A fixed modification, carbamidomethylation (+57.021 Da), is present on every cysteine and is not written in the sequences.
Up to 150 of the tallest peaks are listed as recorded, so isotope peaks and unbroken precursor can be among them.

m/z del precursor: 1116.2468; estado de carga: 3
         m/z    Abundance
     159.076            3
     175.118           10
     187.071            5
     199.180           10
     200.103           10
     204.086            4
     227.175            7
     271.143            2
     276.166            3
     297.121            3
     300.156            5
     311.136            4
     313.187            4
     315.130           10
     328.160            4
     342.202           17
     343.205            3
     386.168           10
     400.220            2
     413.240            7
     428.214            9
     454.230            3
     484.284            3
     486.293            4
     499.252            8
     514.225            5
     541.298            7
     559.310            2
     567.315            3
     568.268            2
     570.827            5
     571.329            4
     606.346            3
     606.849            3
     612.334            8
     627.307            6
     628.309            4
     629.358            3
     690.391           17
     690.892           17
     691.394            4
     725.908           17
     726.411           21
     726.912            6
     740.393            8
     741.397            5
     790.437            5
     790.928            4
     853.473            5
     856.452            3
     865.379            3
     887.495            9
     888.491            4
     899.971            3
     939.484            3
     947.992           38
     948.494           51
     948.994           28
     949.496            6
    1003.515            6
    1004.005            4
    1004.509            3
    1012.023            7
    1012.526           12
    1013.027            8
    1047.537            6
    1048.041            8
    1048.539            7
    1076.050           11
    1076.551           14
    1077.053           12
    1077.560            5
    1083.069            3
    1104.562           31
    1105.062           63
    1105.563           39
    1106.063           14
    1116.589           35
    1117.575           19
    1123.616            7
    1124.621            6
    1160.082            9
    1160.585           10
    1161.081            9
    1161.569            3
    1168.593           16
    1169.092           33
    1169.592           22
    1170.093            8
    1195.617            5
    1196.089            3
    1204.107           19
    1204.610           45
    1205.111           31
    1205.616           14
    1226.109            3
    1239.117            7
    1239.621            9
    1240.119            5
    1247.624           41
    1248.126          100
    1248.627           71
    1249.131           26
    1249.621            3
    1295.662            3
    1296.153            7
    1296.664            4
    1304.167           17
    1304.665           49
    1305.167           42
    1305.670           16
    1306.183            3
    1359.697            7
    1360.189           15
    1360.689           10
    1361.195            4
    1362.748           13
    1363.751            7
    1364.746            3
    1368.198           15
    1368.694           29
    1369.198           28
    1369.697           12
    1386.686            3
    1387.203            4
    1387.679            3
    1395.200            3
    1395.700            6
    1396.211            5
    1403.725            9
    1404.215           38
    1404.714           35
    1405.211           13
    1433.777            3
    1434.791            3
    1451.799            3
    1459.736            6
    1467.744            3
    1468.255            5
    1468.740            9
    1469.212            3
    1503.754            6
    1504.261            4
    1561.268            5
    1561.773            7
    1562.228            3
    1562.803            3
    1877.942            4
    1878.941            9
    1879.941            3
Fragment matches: 175.118 is y1 +R; 276.166 is y2 +T; 790.437 is y7; 887.495 is y8 +P; 570.827 is y10++ +PR; 606.346 is y11++ +A; 690.391 is y13++ +PA; 725.908 is y14++ +A; 947.992 is y18++; 1012.023 is y19++ +Q; 1047.537 is y20++ +A; 1076.050 is y21++ +G; 1104.562 is y22++ +G; 1168.593 is y23++ +Q; 1204.107 is y24++ +A; 1247.624 is y25++ +S; 1304.167 is y26++ +L; 1368.198 is y27++ +Q; 1403.725 is y28++ +A; 1467.744 is y29++ +Q; 227.175 is b2 +LL; 342.202 is b3 +D; 413.240 is b4 +A; 541.298 is b5 +Q; 612.334 is b6 +A; 740.393 is b7 +Q; 853.473 is b8 +L; 1123.616 is y10-NH3; 1362.748 is y13-NH3; 1433.777 is y14-NH3; 1877.942 is y18-NH3; 939.484 is y18-NH3++; 1003.515 is y19-NH3++; 1160.082 is y23-NH3++; 1239.117 is y25-NH3++; 1295.662 is y26-NH3++; 1395.200 is y28-NH3++; 199.180 is a2; 300.156 is internal-LDA; 313.187 is internal-AQL; 315.130 is internal-DAQ; 328.160 is internal-QAQ; 386.168 is internal-DAQA; 400.220 is internal-AQLS; 428.214 is internal-LDAQ; 499.252 is internal-PTATQ; 343.205 is b3 isotope; 571.329 is y10++ isotope; 606.849 is y11++ isotope; 690.892 is y13++ isotope; 691.394 is y13++ 2nd isotope; 726.411 is y14++ isotope; 726.912 is y14++ 2nd isotope; 741.397 is b7 isotope; 888.491 is y8 isotope; 948.494 is y18++ isotope; 948.994 is y18++ 2nd isotope; 949.496 is y18++ 3rd isotope; 1012.526 is y19++ isotope; 1013.027 is y19++ 2nd isotope; 1048.041 is y20++ isotope; 1048.539 is y20++ 2nd isotope; 1076.551 is y21++ isotope; 1077.053 is y21++ 2nd isotope; 1077.560 is y21++ 3rd isotope; 1105.062 is y22++ isotope; 1105.563 is y22++ 2nd isotope; 1106.063 is y22++ 3rd isotope; 1124.621 is y10-NH3 isotope; 1160.585 is y23-NH3++ isotope; 1161.081 is y23-NH3++ 2nd isotope; 1169.092 is y23++ isotope; 1169.592 is y23++ 2nd isotope; 1170.093 is y23++ 3rd isotope; 1204.610 is y24++ isotope; 1205.111 is y24++ 2nd isotope; 1205.616 is y24++ 3rd isotope; 1239.621 is y25-NH3++ isotope; 1240.119 is y25-NH3++ 2nd isotope; 1248.126 is y25++ isotope; 1248.627 is y25++ 2nd isotope; 1249.131 is y25++ 3rd isotope; 1296.153 is y26-NH3++ isotope; 1296.664 is y26-NH3++ 2nd isotope; 1304.665 is y26++ isotope; 1305.167 is y26++ 2nd isotope; 1305.670 is y26++ 3rd isotope; 1363.751 is y13-NH3 isotope; 1364.746 is y13-NH3 2nd isotope; 1368.694 is y27++ isotope; 1369.198 is y27++ 2nd isotope; 1369.697 is y27++ 3rd isotope; 1395.700 is y28-NH3++ isotope; 1396.211 is y28-NH3++ 2nd isotope; 1434.791 is y14-NH3 isotope; 1468.255 is y29++ isotope
Call: LLDAQAQLSAQGGAQPSMEAPAAPRPTATQLTR
Conf.: 99%
Chemical formula: C141H236N44O48S | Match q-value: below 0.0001 | Source protein: Mitochondrial glutamate carrier 1 (SLC25A22, A0A6J2C5A2) | Protein positions: 143-175 | Organism: Zalophus californianus | Order not fixed by the main ion series: P16-E19, P21-A22, P24-R25, T27-L31

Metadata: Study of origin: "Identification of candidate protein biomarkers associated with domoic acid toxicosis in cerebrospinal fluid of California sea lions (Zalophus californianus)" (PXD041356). Species of origin: Zalophus californianus. The digesting enzyme was trypsin. The instrument used was Orbitrap Fusion Lumos.